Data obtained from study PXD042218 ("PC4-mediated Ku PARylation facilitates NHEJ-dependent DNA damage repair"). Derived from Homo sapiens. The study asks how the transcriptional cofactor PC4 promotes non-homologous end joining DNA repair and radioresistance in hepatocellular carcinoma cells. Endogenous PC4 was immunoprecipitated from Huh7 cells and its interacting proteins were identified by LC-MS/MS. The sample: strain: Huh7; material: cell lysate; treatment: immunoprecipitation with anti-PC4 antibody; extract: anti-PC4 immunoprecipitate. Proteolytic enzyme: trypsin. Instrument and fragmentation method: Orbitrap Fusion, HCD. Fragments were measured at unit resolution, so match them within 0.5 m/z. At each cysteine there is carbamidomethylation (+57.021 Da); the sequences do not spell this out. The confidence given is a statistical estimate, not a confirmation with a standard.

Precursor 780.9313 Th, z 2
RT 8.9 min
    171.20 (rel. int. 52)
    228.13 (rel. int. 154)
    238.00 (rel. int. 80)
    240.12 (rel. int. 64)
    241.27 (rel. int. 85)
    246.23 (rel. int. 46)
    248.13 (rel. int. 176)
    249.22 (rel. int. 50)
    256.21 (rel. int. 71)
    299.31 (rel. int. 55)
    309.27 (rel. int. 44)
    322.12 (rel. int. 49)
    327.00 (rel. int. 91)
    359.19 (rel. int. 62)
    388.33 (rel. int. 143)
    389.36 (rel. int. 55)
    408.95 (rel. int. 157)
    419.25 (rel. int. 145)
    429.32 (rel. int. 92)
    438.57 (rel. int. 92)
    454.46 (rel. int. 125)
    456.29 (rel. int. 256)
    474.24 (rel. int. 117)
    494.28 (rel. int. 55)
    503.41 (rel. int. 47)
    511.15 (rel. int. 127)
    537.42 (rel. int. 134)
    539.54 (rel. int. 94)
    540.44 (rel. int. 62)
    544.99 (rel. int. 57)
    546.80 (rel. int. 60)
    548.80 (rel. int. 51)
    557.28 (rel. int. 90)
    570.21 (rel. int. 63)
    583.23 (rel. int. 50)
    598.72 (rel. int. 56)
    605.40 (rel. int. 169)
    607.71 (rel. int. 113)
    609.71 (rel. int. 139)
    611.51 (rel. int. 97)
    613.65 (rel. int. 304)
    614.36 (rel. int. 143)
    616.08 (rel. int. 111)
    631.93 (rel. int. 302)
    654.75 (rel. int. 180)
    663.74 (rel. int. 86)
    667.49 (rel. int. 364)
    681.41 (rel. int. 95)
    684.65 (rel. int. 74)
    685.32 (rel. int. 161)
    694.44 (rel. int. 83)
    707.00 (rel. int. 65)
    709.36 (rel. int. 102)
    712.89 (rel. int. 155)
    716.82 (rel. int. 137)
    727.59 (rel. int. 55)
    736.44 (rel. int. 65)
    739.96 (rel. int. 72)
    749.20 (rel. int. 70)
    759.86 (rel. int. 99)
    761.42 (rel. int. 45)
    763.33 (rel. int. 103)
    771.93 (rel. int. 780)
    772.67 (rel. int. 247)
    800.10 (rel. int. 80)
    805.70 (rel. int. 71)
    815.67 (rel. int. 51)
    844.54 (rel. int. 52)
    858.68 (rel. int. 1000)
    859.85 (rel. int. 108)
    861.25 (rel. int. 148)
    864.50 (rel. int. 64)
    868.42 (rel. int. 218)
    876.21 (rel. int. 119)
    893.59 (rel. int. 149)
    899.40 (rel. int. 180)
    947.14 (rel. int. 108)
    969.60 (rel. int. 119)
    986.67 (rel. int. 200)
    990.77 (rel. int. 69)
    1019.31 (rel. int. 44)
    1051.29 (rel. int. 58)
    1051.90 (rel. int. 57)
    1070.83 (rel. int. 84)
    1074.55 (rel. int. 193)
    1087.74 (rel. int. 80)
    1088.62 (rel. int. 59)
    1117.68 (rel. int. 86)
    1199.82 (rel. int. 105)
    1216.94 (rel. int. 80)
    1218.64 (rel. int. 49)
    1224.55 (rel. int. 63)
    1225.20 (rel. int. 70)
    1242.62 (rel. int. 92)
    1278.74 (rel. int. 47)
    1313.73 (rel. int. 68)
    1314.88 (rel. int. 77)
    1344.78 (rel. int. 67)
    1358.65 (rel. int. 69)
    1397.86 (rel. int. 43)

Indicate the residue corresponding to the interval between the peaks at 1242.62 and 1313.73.
The gap amounts to 71.11; the matching residue is alanine (A) at residue mass 71.04.

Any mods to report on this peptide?
No, nothing to report.

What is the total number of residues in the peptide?
The peptide has 16 residues.

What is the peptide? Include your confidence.
ASSVETKPGASKVATK
ID confidence: very strong
Alternative assignments: nothing close

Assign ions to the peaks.
y2 +TK (248.13) | y8 (761.42) | y9 +P (858.68) | y10 +K (986.67) | y11 +T (1087.74) | y12 +E (1216.94) | b3 +ASS (246.23) | b5 +VE (474.24) | b13 (1242.62) | b14 +A (1313.73) | y10-NH3 (969.60) | b3-H2O (228.13) | b5-H2O (456.29) | b6-H2O (557.28) | b7-H2O (685.32) | b15-NH3 (1397.86) | prec-H2O++ (771.93) | y9 isotope (859.85) | y11 isotope (1088.62)